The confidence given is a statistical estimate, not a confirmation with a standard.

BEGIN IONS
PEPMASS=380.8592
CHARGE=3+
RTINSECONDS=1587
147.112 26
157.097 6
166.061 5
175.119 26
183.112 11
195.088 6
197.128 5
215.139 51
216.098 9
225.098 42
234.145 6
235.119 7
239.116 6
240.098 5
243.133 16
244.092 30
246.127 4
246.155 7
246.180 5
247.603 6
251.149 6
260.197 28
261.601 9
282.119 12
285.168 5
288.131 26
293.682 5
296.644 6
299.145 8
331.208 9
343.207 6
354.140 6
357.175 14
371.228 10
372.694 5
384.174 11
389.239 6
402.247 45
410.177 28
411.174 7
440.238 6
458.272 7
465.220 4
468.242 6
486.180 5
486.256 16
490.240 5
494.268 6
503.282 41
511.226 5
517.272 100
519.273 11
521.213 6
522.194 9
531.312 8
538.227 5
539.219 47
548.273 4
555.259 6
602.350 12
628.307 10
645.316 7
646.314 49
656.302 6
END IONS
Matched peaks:
- 147.112: y1
- 260.197: y2
- 389.239: y3
- 503.282: y4
- 602.350: y5
- 225.098: b2
- 282.119: b3
- 410.177: b4
- 539.219: b5
- 371.228: y3-H2O
- 486.256: y4-NH3
- 521.213: b5-H2O
- 522.194: b5-NH3
- 261.601: b5-NH3++
- 511.226: a5
- 357.175: internal-QEV
Interpretation: SHGQEVNELK
P(correct): 0.99
Elemental formula: C47H77N15O18
Calculated mass: 1139.5571 Da
Precursor mass error: -1.2 ppm
Share of listed intensity explained: 34%
Backbone bonds with an ion: 8 of 9
From protein: Protein Spindly (SPDL1, Q96EA4)
Location: 101-110
Species: Homo sapiens
Precursor neutral mass: 1139.556 Da

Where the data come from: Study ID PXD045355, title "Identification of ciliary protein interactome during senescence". The sample is from Homo sapiens. Sample conditions: strain: RPTEC/TERT1; material: renal proximal tubular epithelial cells; genotype: APEX2 only; extract: streptavidin enrichment of biotinylated proteins. Proteins were proteolysed with trypsin. Analysis was carried out on Q Exactive.